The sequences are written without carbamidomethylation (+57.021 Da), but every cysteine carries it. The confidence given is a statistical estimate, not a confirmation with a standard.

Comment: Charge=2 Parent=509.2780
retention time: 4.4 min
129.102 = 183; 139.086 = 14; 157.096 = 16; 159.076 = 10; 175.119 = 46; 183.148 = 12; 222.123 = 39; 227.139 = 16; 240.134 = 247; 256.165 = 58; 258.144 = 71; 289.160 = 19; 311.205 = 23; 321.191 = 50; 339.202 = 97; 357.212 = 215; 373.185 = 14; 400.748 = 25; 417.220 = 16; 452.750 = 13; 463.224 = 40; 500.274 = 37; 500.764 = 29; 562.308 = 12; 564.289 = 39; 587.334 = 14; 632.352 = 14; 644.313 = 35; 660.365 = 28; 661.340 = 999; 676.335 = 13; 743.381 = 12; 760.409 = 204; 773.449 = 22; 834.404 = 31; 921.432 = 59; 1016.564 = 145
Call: EKVPFQNR
Chance of being right: 99%
Mods: none; Molecular formula: C45H72N14O13; Theoretical neutral mass: 1016.5403 Da; Precursor error: +1.1 ppm
Peak assignments:
ion	m/z
y1	175.119
b2-H2O	240.134
b2	258.144
y2	289.160
b3-H2O	339.202
b3	357.212
int. PFQ	373.185
y3	417.220
precursor-H2O++	500.274
precursor-NH3++	500.764
y4	564.289
y5-NH3	644.313
y5	661.340
y6-NH3	743.381
y6	760.409

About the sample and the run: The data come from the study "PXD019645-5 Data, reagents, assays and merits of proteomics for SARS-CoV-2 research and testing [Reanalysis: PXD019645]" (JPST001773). Proteolysis: trypsin. The instrument was Orbitrap Fusion Lumos.